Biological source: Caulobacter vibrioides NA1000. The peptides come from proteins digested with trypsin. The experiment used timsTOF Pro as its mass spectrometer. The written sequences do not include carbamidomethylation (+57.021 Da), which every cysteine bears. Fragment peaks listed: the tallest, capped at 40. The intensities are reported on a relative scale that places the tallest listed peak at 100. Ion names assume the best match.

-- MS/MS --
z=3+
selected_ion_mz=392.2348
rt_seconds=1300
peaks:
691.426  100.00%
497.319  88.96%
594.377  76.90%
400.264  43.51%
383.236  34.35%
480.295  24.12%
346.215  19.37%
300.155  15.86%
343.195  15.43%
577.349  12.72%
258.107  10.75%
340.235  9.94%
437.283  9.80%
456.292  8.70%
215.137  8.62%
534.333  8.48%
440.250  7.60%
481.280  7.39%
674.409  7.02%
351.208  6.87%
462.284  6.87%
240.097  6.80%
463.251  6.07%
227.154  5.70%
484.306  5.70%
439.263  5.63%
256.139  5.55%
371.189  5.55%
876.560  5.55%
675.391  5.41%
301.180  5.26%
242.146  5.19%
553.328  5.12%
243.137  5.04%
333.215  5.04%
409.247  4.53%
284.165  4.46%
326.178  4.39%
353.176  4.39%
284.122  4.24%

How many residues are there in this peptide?
It has 11 residues.

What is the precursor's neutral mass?
First m/z − 1.00728, then × 3: 1173.683 Da.

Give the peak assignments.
{"215.14": "a2", "240.10": "internal-EGA-H2O", "243.14": "b2", "258.11": "internal-EGA", "300.16": "b3", "343.20": "a4", "346.22": "y6^2", "353.18": "b4-H2O", "371.19": "b4", "383.24": "y3-NH3", "400.26": "y3", "480.30": "y4-NH3", "497.32": "y4", "577.35": "y5-NH3", "594.38": "y5", "674.41": "y6-NH3", "691.43": "y6"}

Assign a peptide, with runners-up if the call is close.
#1 IEGAIPPPPKR, probability 99%